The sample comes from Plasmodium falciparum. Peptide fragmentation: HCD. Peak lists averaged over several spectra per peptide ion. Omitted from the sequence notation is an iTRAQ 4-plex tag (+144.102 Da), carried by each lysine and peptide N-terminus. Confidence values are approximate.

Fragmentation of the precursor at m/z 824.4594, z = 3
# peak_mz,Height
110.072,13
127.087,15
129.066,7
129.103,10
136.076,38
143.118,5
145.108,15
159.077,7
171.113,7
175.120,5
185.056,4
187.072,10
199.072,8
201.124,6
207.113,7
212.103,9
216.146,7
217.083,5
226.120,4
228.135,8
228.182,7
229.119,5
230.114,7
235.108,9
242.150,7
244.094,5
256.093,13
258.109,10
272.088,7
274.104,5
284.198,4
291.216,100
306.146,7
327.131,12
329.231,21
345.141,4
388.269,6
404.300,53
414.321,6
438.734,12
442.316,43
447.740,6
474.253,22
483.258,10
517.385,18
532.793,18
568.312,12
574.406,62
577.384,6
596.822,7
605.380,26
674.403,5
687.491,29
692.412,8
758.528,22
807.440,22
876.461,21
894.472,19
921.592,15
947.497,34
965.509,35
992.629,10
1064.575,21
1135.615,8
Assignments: 291.22 = y1+, 574.41 = y4+, 404.30 = y2+, 442.32 = b3+, 136.08 = imm Y, 965.51 = b8+, 947.50 = b8-H2O+, 687.49 = y5+, 605.38 = b4+, 758.53 = y6+, 807.44 = b6+, 1064.58 = b9+, 876.46 = b7-H2O+, 329.23 = b2+, 894.47 = b7+, 517.39 = y3+, 921.59 = y7+, 145.11 = intact tag, 256.09 = int(DSA-H2O), 258.11 = int(AGE), 992.63 = y8+, 187.07 = int(GE), 212.10 = int(SAA-H2O), 235.11 = int(AY), 692.41 = b5+, 228.14 = int(VAG), 199.07 = int(ES-H2O), 1135.62 = b10+, 171.11 = int(AV), 129.07 = int(AG), 207.11 = int(AY-CO), 159.08 = int(SA), 306.15 = int(AAY), 242.15 = int(AVA), 216.15 = b1+, 230.11 = int(SAA), 414.32 = a3+, 577.38 = a4+, 143.12 = int(AV-CO), 274.10 = int(DSA), 674.40 = b5-H2O+, 217.08 = int(ES), 345.14 = int(AGES), 284.20 = int(IGL)
Top candidate: AILYSDSAVAGESAAYAIGLLK (99%)
Molecular formula: C107[13C]6H183N25[15N]2O34
Calculated mass: 2470.3563 Da
Cleavages seen: 18 of 21
Order not fixed by the main ion series: G11-A14